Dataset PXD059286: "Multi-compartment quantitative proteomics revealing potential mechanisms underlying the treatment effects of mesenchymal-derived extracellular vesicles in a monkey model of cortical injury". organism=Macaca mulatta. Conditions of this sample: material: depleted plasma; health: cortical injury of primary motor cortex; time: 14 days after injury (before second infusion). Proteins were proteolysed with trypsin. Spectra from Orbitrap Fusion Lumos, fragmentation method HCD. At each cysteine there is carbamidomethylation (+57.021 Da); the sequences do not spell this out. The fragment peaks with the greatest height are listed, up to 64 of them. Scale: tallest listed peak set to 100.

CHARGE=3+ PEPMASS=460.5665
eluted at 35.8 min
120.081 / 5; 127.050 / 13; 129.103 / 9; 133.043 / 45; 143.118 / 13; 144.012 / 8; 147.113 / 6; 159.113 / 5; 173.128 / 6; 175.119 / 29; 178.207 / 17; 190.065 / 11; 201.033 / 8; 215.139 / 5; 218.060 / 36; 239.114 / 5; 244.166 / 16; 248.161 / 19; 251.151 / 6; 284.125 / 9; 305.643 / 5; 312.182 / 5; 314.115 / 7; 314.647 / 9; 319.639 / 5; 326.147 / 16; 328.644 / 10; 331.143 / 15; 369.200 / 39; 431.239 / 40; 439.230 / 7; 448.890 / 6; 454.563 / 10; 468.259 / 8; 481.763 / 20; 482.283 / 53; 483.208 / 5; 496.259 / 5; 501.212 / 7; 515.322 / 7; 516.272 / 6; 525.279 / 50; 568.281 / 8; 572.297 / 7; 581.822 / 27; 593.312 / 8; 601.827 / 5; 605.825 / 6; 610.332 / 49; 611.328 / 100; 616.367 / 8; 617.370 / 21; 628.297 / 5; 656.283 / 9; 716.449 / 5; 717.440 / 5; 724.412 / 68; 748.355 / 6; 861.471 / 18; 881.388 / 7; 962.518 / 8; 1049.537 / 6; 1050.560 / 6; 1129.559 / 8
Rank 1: CGLSTHIEIGHR
Probability correct: 99%
Runners-up: none close
PTMs: only the fixed ones | Chemical formula: C57H94N20O18S | Theoretical neutral mass: 1378.6776 Da | Mass error: +0.1 ppm | Share of listed intensity explained: 70% | Cleavages seen: 11 of 11 | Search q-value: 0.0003 | Residues whose order the peaks leave open: none
Matched peaks: 133.043 a1; 175.119 y1; 190.065 a2; 218.060 b2; 239.114 int TH; 251.151 int HI; 312.182 y2; 319.639 b6-H2O^2; 326.147 int STH; 328.644 b6^2; 331.143 b3; 369.200 y3; 431.239 y7^2; 439.230 int LSTH; 454.563 p-H2O^3; 481.763 y8^2; 482.283 y4; 501.212 b5-H2O; 516.272 y9-H2O^2; 525.279 y9^2; 581.822 y10^2; 593.312 y5-H2O; 610.332 y11^2; 611.328 y5; 656.283 b6; 724.412 y6; 861.471 y7; 962.518 y8